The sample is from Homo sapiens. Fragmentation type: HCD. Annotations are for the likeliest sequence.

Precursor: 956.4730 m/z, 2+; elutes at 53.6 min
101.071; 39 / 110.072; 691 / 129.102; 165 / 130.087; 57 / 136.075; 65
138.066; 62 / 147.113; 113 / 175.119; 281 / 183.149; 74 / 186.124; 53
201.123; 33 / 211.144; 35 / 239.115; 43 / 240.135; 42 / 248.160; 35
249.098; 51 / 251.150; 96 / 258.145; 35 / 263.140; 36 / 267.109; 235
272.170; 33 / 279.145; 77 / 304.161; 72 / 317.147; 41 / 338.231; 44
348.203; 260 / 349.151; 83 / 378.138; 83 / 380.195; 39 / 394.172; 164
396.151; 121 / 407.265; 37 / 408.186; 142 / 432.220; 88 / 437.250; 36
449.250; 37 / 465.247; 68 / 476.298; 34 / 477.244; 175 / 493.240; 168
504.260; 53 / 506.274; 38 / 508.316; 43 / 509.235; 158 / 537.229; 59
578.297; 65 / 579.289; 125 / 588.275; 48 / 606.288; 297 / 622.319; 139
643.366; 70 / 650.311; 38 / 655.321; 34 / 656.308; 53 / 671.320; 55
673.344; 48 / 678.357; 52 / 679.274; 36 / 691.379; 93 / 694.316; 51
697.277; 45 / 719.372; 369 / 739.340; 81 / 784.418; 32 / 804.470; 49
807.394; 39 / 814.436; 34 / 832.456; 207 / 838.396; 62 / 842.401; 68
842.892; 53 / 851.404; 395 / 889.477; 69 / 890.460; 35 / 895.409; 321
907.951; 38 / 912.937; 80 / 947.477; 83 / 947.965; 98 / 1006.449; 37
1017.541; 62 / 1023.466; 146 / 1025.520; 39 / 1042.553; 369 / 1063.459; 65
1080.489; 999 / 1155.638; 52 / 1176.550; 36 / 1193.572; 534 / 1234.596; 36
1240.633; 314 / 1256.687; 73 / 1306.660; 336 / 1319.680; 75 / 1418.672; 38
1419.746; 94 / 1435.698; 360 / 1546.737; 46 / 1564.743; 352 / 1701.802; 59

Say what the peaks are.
[(175.119, "y1"), (304.161, "y2"), (432.220, "y3"), (579.289, "y4"), (678.357, "y5"), (895.409, "y7"), (1023.466, "y8"), (1080.489, "y9"), (1193.572, "y10"), (1306.660, "y11"), (1435.698, "y12"), (1564.743, "y13"), (1701.802, "y14"), (851.404, "y14²⁺"), (907.951, "y15²⁺"), (211.144, "b2"), (348.203, "b3"), (477.244, "b4"), (606.288, "b5"), (719.372, "b6"), (832.456, "b7"), (889.477, "b8"), (1017.541, "b9"), (1234.596, "b11"), (1006.449, "y8-NH3"), (1063.459, "y9-NH3"), (1176.550, "y10-NH3"), (1418.672, "y12-NH3"), (1546.737, "y13-H2O"), (842.401, "y14-H2O²⁺"), (842.892, "y14-NH3²⁺"), (588.275, "b5-H2O"), (183.149, "a2"), (449.250, "a4"), (578.297, "a5"), (691.379, "a6"), (947.965, "parent-NH3²⁺"), (239.115, "internal HE-CO"), (249.098, "internal HE-H2O"), (251.150, "internal LH"), (267.109, "internal HE"), (378.138, "internal HEE-H2O"), (380.195, "internal LHE"), (396.151, "internal HEE"), (509.235, "internal LHEE"), (101.071, "Q immonium"), (110.072, "H immonium")]

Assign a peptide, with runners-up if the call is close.
1. PLHEELLGQGC[+57.0215]VFQER	99%

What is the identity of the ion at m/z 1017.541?
The identity of the m/z 1017.541 peak is b9: the first 9 residues (PLHEELLGQ), charge 1+.

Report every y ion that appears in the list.
y1, y2, y3, y4, y5, y7, y8, y9, y10, y11, y12, y13, y14 and y15.

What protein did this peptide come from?
Sarcosine dehydrogenase, mitochondrial (SARDH, Q9UL12), residues 487 to 502.